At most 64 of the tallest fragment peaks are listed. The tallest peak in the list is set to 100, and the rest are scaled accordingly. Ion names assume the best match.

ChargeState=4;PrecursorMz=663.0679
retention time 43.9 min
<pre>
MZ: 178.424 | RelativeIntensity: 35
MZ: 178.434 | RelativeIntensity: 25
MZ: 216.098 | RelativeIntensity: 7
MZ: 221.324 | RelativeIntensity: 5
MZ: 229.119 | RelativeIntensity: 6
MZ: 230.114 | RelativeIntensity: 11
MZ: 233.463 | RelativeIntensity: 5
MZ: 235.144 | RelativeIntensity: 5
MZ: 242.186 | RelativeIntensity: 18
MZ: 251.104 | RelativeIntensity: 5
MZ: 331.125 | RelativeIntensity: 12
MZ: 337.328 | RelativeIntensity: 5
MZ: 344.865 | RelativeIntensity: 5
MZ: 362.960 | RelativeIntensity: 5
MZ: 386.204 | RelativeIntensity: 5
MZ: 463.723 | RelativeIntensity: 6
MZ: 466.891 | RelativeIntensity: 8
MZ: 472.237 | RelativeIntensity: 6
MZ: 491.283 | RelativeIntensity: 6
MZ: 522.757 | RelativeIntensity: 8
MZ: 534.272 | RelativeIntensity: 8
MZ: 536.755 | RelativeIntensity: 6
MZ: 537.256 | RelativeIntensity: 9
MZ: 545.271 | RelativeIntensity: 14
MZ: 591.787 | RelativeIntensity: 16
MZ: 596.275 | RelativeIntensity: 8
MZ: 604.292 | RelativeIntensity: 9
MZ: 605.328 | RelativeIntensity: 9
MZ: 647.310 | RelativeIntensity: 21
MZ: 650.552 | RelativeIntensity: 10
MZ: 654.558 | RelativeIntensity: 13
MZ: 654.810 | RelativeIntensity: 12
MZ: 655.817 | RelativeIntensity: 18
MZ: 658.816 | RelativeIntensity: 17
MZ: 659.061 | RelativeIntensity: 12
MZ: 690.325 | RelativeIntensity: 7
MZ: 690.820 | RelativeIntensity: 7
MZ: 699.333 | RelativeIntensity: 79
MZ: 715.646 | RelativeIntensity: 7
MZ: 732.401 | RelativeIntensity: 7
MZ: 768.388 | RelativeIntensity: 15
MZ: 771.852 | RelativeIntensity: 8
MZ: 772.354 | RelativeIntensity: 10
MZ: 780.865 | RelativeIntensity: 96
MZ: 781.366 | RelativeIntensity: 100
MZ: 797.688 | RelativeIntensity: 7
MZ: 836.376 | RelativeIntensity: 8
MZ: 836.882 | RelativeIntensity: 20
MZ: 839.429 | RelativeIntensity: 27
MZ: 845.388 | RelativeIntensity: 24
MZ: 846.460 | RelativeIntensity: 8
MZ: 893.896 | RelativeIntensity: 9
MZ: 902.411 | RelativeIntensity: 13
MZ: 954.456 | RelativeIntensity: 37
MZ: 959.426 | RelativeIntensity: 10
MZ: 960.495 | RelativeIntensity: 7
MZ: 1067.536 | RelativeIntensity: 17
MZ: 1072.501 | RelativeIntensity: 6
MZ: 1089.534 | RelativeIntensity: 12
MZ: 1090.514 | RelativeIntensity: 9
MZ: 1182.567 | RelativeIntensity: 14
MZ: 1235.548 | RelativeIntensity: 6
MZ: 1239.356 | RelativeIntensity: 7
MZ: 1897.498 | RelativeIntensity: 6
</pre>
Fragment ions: 216.098: internal SQ, 229.119: internal DL, 230.114: internal TQ, 242.186: b2, 251.104: internal YS, 331.125: internal SQD, 472.237: b8-NH3(2+), 491.283: y4, 534.272: y9(2+), 536.755: b9-NH3(2+), 545.271: b9(2+), 591.787: y10(2+), 605.328: y5, 647.310: y11-NH3(2+), 655.817: y11(2+), 658.816: p-NH3(4+), 659.061: p-NH3(4+) isotope, 690.325: y12-H2O(2+), 690.820: y12-NH3(2+), 699.333: y12(2+), 732.401: b6, 768.388: y6, 771.852: y13-H2O(2+), 772.354: y13-NH3(2+), 780.865: y13(2+), 781.366: y13(2+) isotope, 836.376: y14-H2O(2+), 836.882: y14-NH3(2+), 839.429: y7, 845.388: y14(2+), 846.460: b7, 893.896: y15-NH3(2+), 902.411: y15(2+), 954.456: y8, 959.426: y16(2+), 960.495: b8, 1067.536: y9, 1072.501: b9-NH3, 1089.534: b9, 1182.567: y10
Peptide matches:
  LKTQFNNNEYSQDLDAYNTKDK (prob. 99%)
PTMs: none; Chemical formula: C114H173N31O42; Calculated mass: 2648.2354 Da; Explained intensity: 77%; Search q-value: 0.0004; Source protein: Apolipoprotein B-100 (APOB, P04114); Protein's organism: Homo sapiens

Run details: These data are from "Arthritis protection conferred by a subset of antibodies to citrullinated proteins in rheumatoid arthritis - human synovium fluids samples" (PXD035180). The specimen is from Homo sapiens. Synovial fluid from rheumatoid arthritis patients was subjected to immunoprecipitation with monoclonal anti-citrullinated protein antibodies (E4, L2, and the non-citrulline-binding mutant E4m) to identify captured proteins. Conditions of this sample: material: synovial fluid, immunoprecipitated; clinical group: rheumatoid arthritis. enzyme=trypsin. Tandem mass spectra were obtained on Orbitrap Fusion Lumos by means of HCD fragmentation.